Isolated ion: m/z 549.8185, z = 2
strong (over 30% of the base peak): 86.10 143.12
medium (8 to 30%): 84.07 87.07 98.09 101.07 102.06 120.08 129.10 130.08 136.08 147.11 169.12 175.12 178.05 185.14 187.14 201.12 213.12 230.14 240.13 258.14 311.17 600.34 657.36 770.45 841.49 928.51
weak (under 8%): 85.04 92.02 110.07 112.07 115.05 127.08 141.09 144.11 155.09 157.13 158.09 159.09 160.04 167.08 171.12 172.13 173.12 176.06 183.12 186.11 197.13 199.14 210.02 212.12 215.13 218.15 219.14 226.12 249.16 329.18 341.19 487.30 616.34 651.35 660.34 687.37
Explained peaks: 175.12 y1, 657.36 y5, 770.45 y6, 329.18 b3, 158.09 y1-NH3, 311.17 b3-H2O, 101.07 a1, 86.10 immonium L/I
Sequence: (cam)-ALSLKPQER, speculative, 25%
Precursor neutral mass: 1097.622 Da

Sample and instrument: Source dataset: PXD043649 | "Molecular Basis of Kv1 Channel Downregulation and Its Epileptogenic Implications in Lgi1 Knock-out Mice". Taxonomy: Mus musculus. Sample details: extract: anti-Kv1.2 immunoprecipitate (CHAPS-solubilised). Peptides were generated by digestion with trypsin. Instrument = Q Exactive.